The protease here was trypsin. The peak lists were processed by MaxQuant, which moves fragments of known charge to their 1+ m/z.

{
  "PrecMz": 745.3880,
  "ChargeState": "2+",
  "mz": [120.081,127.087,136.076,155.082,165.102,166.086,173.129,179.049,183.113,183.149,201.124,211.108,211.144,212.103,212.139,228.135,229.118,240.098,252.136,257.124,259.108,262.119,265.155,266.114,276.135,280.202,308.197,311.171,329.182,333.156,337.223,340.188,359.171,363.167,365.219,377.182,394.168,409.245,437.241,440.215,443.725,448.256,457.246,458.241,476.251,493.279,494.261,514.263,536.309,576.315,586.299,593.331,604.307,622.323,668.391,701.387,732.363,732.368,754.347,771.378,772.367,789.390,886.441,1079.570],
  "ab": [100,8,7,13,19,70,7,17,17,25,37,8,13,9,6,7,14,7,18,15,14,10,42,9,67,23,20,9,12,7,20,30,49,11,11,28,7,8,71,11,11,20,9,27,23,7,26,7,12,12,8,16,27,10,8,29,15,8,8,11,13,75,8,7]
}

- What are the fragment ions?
  166.086 [y1+ +F], 265.155 [y2+ +V], 701.387 [y6+], 276.135 [b2+ +FQ], 377.182 [b3+ +T], 476.251 [b4+ +V], 604.307 [b5+ +Q], 732.368 [b6+ +Q], 789.390 [b7+ +G], 886.441 [b8+ +P], 259.108 [b2-NH3+], 359.171 [b3-H2O+], 458.241 [b4-H2O+], 586.299 [b5-H2O+], 771.378 [b7-H2O+], 772.367 [b7-NH3+], 448.256 [a4+], 576.315 [a5+], 127.087 [internal GP-CO], 155.082 [internal GP], 173.129 [internal TV-CO], 183.113 [internal TV-H2O], 183.149 [internal PI-CO], 201.124 [internal TV], 211.108 [internal EV-H2O], 211.144 [internal PI], 228.135 [internal VQ], 229.118 [internal EV], 252.136 [internal GPP], 257.124 [internal QQ], 308.197 [internal PPI], 311.171 [internal QTV-H2O], 329.182 [internal QTV], 340.188 [internal PIE], 365.219 [internal GPPI], 437.241 [internal PPIE], 536.309 [internal PPIEV], 120.081 [imm(F)]

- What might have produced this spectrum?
  FQTVQQGPPIEVF (99%)

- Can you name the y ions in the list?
  y1, y2 and y6.